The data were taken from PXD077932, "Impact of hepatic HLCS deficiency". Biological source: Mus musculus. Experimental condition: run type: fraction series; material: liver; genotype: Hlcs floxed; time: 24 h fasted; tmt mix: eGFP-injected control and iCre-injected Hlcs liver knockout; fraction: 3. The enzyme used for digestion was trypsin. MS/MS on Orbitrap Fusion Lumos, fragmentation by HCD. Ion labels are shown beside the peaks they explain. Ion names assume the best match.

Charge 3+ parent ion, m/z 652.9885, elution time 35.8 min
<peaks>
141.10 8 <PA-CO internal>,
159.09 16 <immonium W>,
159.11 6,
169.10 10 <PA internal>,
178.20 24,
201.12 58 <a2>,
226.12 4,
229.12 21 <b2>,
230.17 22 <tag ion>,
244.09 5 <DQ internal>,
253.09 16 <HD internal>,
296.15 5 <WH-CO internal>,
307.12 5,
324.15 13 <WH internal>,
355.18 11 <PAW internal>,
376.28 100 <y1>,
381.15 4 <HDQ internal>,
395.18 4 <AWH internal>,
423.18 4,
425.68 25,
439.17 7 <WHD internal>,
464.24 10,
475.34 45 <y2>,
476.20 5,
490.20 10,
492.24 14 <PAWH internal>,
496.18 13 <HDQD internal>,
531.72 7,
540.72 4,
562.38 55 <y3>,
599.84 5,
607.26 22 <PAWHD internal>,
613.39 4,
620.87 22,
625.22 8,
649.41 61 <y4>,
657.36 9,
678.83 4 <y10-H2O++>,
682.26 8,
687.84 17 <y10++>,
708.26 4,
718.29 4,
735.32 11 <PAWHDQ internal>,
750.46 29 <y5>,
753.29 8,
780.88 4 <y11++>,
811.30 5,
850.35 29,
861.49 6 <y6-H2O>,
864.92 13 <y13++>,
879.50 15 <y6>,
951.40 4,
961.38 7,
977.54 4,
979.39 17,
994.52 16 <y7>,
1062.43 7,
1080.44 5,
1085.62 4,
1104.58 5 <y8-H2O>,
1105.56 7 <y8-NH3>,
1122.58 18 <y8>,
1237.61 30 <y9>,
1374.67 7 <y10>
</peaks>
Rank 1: VEPAWHDQDETSSVK(+229.16) (0.99)
Monoisotopic mass: 1955.9428 Da; Precursor error: +0.5 ppm; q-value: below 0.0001; Protein match: La-related protein 1 (Larp1, Q6ZQ58); Protein positions: 287-301; Taxon: Mus musculus; Observed mass: 1955.944 Da; Order taken from the database: V1-E2, P3-A4